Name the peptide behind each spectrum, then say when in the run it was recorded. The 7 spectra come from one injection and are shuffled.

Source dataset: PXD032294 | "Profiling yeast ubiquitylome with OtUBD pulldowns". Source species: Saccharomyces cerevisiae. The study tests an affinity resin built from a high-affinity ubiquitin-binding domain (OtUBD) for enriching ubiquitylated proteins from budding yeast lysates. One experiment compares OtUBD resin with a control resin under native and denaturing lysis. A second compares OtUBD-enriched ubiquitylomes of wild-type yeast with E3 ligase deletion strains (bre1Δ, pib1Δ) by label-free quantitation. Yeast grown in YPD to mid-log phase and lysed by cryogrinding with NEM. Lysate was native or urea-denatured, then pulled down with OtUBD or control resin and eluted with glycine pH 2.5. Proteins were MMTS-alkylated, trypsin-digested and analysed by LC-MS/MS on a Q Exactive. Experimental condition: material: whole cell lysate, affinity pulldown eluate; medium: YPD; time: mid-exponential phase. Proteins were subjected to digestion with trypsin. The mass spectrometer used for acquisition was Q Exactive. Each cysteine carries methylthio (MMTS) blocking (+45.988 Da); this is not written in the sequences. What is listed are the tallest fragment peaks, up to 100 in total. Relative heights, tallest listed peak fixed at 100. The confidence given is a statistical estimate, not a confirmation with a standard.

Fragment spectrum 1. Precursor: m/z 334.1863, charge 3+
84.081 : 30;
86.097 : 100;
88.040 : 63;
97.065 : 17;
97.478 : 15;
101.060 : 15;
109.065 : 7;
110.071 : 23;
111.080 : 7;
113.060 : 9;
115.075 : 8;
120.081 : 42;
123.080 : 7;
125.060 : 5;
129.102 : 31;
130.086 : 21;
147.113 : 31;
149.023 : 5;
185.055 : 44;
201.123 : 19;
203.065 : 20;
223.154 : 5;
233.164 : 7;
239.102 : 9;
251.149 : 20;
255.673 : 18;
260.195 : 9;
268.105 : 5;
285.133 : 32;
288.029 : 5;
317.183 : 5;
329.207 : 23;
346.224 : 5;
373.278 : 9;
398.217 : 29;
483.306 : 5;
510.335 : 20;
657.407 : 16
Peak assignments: 84.081 K-NH3 immonium | 86.097 L/I immonium | 88.040 a1 | 110.071 H immonium | 120.081 F immonium | 129.102 y1-H2O | 130.086 y1-NH3 | 147.113 y1 | 203.065 a2 | 223.154 int(HI-CO) | 251.149 int(HI) | 255.673 y4++ | 260.195 y2 | 285.133 int(FH) | 329.207 y5++ | 373.278 y3 | 398.217 int(LFH) | 510.335 y4 | 657.407 y5
Rank 1: DDLFHILK
Estimated probability: 0.99
Retention time: 122.0 min

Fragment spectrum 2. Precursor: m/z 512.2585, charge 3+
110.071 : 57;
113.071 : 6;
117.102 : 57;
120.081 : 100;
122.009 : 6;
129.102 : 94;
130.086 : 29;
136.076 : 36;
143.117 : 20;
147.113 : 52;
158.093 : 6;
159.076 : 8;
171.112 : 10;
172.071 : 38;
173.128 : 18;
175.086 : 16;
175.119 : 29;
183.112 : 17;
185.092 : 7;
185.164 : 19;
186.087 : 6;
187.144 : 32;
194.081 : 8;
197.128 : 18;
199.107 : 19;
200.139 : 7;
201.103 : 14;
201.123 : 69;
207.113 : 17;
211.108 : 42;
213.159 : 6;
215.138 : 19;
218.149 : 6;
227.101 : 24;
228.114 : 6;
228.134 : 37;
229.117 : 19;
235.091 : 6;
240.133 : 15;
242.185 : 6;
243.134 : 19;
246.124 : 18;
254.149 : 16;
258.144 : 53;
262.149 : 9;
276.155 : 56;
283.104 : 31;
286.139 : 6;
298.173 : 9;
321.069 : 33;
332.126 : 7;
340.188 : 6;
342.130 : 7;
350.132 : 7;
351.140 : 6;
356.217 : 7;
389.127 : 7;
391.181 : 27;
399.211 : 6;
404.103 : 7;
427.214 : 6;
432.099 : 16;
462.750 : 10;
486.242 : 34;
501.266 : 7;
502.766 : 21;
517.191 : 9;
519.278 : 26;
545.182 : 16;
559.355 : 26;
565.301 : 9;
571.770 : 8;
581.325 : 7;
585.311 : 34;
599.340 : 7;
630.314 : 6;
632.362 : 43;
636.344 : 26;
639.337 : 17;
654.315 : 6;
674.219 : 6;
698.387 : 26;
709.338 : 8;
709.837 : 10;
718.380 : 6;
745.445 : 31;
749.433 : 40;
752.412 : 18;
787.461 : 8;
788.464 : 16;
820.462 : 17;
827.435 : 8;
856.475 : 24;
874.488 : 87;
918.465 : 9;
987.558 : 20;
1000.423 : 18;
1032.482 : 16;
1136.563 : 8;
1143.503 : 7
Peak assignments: 129.102 y1-H2O | 130.086 y1-NH3 | 147.113 y1 | 200.139 a2 | 211.108 b2-NH3 | 228.134 b2 | 258.144 y2-H2O | 276.155 y2 | 321.069 int(GNC) | 356.217 int(IEI) | 391.181 y3 | 501.266 y4-H2O | 519.278 y4 | 630.314 b11++ | 632.362 y5 | 654.315 y11++ | 709.338 y12-H2O++ | 709.837 y12-NH3++ | 745.445 y6 | 856.475 y7-H2O | 874.488 y7 | 987.558 y8 | 1136.563 y9
Rank 1: VQGNCIEILKDEK
Estimated probability: 0.99
Retention time: 107.5 min

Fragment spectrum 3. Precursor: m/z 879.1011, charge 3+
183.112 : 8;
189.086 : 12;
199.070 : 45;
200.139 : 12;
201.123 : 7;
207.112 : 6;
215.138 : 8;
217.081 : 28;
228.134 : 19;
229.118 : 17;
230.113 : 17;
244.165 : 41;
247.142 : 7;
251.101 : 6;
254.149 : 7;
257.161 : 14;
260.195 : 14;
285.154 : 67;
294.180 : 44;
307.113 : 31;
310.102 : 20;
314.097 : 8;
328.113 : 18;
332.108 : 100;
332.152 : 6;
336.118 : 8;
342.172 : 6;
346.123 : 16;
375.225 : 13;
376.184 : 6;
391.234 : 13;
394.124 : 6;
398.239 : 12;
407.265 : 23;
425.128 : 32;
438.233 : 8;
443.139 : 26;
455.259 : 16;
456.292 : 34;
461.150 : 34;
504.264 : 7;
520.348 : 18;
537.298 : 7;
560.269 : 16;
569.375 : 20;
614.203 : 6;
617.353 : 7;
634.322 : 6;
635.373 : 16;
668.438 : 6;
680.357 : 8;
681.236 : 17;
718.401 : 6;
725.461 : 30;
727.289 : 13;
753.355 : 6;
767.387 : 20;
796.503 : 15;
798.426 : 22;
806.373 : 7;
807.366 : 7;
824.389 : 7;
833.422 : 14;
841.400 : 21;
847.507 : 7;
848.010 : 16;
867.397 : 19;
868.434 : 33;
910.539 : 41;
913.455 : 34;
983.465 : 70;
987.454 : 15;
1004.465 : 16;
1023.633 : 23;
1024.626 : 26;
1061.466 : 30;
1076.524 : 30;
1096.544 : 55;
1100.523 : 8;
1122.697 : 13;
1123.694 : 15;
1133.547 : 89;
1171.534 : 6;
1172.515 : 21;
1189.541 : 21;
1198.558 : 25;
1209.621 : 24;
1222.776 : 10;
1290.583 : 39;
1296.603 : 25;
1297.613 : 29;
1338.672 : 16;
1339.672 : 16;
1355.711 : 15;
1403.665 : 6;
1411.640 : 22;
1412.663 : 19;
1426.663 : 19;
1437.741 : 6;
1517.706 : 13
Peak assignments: 207.112 a2 | 244.165 y2 | 391.234 y3 | 680.357 y6 | 753.355 b6 | 767.387 y7 | 867.397 b7 | 868.434 y8 | 983.465 y9 | 1096.544 y10 | 1198.558 b10 | 1209.621 y11 | 1297.613 b11 | 1338.672 y12 | 1339.672 y12 isotope | 1426.663 b12 | 1437.741 y13
Rank 1: AYKNEFNPSFVEILDTSTTSFPK
Estimated probability: 0.98
Retention time: 156.1 min

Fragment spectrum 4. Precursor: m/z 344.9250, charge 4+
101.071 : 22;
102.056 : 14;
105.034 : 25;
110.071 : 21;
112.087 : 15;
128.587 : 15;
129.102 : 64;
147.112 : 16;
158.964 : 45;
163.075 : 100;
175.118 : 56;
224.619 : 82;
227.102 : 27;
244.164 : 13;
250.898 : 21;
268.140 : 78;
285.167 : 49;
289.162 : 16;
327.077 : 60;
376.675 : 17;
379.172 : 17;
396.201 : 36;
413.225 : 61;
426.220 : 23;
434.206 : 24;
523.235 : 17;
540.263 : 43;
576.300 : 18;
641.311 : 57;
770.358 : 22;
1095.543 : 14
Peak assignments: 101.071 a1 | 102.056 E immonium | 110.071 H immonium | 112.087 R-NH3 immonium | 175.118 y1 | 227.102 int(PE) | 268.140 b2-NH3 | 285.167 b2 | 289.162 y2 | 376.675 y6-H2O++ | 396.201 b3-NH3 | 413.225 b3 | 426.220 y3 | 434.206 y7++ | 523.235 y4-NH3 | 540.263 y4 | 641.311 y5 | 770.358 y6
Rank 1: QRQPPETNHNR
Estimated probability: 0.99
Retention time: 18.3 min

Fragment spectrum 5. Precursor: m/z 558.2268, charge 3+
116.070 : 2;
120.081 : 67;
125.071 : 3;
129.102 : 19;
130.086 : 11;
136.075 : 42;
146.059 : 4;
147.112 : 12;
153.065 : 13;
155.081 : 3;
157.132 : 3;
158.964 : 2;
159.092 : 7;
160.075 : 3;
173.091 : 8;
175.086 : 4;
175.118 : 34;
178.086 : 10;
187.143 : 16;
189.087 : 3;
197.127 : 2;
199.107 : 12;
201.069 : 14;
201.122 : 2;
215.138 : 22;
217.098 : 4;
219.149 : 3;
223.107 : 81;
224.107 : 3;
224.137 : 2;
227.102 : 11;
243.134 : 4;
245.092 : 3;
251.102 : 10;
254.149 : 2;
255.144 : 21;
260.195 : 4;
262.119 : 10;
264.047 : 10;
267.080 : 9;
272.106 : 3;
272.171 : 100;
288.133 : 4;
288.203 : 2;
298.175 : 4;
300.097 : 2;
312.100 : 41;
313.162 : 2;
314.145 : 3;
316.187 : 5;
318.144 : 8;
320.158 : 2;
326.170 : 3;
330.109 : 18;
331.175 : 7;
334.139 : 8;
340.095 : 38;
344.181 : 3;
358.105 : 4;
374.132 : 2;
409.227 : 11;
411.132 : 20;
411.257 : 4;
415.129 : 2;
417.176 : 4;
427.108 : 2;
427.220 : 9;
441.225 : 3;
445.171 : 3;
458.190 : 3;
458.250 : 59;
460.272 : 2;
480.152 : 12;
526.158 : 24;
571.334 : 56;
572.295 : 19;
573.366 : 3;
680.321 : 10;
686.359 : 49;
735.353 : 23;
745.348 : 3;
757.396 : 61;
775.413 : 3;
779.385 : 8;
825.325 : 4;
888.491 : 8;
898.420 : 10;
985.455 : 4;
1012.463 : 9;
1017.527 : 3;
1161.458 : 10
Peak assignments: 120.081 F immonium | 136.075 Y immonium | 175.118 y1 | 223.107 a2 | 251.102 b2 | 255.144 y2-NH3 | 272.171 y2 | 409.227 y3 | 427.108 int(CNY) | 572.295 y4 | 735.353 y5 | 898.420 y6 | 1012.463 y7 | 1161.458 y8
Rank 1: SYFNCNYYYHPR
Estimated probability: 0.99
Retention time: 113.2 min

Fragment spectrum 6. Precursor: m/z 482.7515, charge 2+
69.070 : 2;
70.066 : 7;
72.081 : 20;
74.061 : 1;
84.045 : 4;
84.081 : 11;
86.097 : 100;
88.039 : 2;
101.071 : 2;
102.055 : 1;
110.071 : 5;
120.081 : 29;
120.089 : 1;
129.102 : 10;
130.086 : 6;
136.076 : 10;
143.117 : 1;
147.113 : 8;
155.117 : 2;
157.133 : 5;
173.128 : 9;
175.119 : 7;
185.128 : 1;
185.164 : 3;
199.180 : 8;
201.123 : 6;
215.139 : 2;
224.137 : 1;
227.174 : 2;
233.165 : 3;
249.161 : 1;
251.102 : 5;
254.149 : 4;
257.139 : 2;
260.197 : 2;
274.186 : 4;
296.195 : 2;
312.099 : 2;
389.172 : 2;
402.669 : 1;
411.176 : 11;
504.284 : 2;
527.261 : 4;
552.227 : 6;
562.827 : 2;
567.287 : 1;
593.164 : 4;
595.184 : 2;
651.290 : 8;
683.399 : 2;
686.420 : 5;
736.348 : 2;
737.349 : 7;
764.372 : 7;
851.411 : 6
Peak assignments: 72.081 V immonium | 84.045 E-H2O immonium | 86.097 L/I immonium | 102.055 E immonium | 173.128 a2 | 175.119 y1 | 201.123 b2 | 274.186 y2 | 296.195 b3-H2O | 552.227 y4 | 651.290 y5 | 764.372 y6 | 851.411 y7
Rank 1: LSLVCEVR
Estimated probability: 0.99
Retention time: 117.2 min

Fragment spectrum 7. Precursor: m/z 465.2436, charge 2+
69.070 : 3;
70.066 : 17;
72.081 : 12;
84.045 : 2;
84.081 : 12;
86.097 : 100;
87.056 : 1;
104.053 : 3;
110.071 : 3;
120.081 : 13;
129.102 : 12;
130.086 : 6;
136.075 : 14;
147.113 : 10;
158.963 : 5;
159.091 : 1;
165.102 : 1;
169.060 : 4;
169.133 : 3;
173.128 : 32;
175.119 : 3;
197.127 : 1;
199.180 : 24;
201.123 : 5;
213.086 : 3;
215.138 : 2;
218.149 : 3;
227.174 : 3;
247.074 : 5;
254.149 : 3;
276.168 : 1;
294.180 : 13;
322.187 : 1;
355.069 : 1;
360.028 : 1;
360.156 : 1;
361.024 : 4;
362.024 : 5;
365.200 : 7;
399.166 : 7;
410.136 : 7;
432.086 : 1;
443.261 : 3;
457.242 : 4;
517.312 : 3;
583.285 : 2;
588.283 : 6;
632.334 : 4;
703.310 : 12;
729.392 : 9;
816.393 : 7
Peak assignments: 84.081 K-NH3 immonium | 86.097 L/I immonium | 104.053 M immonium | 120.081 F immonium | 129.102 y1-H2O | 130.086 y1-NH3 | 136.075 Y immonium | 147.113 y1 | 199.180 a2 | 227.174 b2 | 247.074 int(DM) | 276.168 y2-H2O | 294.180 y2 | 360.156 int(IDM) | 410.136 int(DMY) | 457.242 y3 | 588.283 y4 | 703.310 y5 | 816.393 y6
Rank 1: IIDMYFK
Estimated probability: 0.99
Retention time: 105.5 min